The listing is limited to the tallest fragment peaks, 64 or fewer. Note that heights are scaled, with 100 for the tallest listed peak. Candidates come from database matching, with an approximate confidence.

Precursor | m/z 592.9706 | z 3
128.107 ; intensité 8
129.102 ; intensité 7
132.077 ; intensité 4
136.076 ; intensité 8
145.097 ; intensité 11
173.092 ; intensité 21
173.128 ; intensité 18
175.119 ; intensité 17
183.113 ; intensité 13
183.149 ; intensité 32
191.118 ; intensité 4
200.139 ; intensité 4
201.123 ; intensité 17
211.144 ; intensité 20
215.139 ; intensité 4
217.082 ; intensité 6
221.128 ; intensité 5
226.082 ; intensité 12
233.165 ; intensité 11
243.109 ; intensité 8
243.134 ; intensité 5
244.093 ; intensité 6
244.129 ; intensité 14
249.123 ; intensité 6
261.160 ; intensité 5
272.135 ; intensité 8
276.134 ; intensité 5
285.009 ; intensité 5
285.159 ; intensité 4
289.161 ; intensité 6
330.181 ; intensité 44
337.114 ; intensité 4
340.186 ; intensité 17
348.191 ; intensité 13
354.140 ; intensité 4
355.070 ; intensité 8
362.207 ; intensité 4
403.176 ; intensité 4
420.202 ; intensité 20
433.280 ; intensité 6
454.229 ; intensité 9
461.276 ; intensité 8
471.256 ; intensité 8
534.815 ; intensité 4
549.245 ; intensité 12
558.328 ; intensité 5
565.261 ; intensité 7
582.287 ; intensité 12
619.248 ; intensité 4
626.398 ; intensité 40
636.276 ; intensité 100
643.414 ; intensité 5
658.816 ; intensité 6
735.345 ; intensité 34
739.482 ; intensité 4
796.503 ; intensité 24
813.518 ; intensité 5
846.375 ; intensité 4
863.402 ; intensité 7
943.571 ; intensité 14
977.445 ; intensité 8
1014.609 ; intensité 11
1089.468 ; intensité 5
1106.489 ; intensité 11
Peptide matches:
#1 VTFLPIENQVSEMNR (almost certain)
Elemental formula: C77H125N21O25S; Mass error: +1.3 ppm; Intensity explained: 70%; Backbone bonds with an ion: 13 of 14; Observed mass: 1775.890 Da; Residues whose order the peaks leave open: V1-T2
Peak identities: 173.128 a2; 175.119 y1; 183.113 b2-H2O; 183.149 internal LP-CO; 201.123 b2; 211.144 internal LP; 215.139 internal IE-CO; 217.082 internal SE; 221.128 internal TF-CO; 226.082 internal EN-H2O; 233.165 internal FL-CO; 243.109 internal NQ; 243.134 internal IE; 244.093 internal EN; 249.123 internal TF; 261.160 internal FL; 272.135 y2-NH3; 289.161 y2; 330.181 b3-H2O; 340.186 internal PIE; 348.191 b3; 362.207 internal TFL; 403.176 y3-NH3; 420.202 y3; 433.280 a4; 454.229 internal PIEN; 461.276 b4; 549.245 y4; 558.328 b5; 582.287 internal PIENQ; 619.248 y5-NH3; 636.276 y5; 658.816 y11++; 735.345 y6; 846.375 y7-NH3; 863.402 y7; 977.445 y8; 1089.468 y9-NH3; 1106.489 y9
Probably co-isolated: TAAFGLPLIQR, charge 2, m/z 593.85; its peaks: 173.092 b2; 244.129 b3; 626.398 y5; 739.482 y6; 796.503 y7; 943.571 y8; 1014.609 y9

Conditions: Species of origin: Aliivibrio salmonicida LFI1238. Sample conditions: strain: LFI1238; medium: minimal medium with 1% beta-chitin as sole carbon source; time: mid-exponential phase. The peptides come from proteins digested with trypsin. Instrument = Q Exactive; fragmentation = HCD.